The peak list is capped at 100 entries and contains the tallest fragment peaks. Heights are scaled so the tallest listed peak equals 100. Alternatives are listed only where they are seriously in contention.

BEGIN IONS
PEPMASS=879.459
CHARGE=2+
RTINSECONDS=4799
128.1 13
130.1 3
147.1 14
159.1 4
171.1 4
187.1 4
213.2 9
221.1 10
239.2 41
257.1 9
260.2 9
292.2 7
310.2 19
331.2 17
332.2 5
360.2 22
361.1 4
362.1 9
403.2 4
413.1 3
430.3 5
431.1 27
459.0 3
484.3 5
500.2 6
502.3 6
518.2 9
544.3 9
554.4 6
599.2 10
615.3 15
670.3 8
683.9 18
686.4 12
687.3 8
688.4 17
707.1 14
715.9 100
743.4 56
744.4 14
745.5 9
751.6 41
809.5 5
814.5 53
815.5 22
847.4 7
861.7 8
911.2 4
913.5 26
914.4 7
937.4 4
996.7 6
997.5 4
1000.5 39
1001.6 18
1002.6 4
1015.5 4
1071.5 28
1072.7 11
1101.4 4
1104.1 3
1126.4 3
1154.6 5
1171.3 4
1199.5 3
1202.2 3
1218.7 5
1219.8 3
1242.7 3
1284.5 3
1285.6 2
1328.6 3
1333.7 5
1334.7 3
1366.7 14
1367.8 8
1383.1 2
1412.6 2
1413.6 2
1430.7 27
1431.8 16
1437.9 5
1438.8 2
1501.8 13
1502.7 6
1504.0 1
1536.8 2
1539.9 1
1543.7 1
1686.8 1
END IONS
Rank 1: [Acetyl]-ITAPDM[Oxidation]ASVAGAANVAIK (about even)
Precursor neutral mass: 1756.903 Da
Peak labels: 715.9 y15^2 | 743.4 y8 | 814.5 y9 | 239.2 b2-18 | 751.6 y16^2 | 1000.5 y11 | 1071.5 y12 | 1430.7 y15 | 913.5 y10 | 815.5 y9 iso1 | 310.2 b3-18 | 1001.6 y11 iso1 | 331.2 y3 | 1431.8 y15 iso1 | 615.3 y6 | 744.4 y8 iso1 | 147.1 y1 | 1501.8 y16 | 128.1 a1 | 686.4 y7 | 1072.7 y12 iso1 | 257.1 b2 | 544.3 y5 | 260.2 y2 | 687.3 b6 | 914.4 y10 iso1 | 1502.7 y16 iso1 | 430.3 y4 | 1333.7 y14 | 1218.7 y13 | 1015.5 b10 | 997.5 b10-18 | 1126.4 b12-17 | 130.1 y1-17 | 1334.7 y14 iso1 | 1219.8 y13 iso1 | 1328.6 b14 | 1412.6 y15-18

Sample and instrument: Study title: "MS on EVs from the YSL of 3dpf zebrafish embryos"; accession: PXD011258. The sample analysed here came from Danio rerio. The sample: material: extracellular vesicles. Enzyme: trypsin. Instrument used: LTQ Orbitrap. Fragmentation used: HCD. Fragment m/z values are accurate only to about 0.5.